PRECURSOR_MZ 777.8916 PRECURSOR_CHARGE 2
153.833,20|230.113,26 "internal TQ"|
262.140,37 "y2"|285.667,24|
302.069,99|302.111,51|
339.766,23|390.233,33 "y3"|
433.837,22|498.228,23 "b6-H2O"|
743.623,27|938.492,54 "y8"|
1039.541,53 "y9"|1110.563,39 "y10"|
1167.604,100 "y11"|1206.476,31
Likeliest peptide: TGTQGATYANSIKDK
Match probability: 0.60
Close rivals: TGTQGATYANSLKDK (prob. 0.30)
I/L variants: identical fragment masses.
Neutral mass: 1553.769 Da

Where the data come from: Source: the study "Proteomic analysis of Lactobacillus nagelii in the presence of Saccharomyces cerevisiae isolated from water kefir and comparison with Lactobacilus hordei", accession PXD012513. Conditions of this sample: organism: Liquorilactobacillus hordei; strain: TMW 1.1822; material: whole culture cells; treatment: none (single culture); time: 10 hour; medium: water kefir medium. Digest: trypsin. Fragmentation by HCD; spectra measured on Q Exactive HF.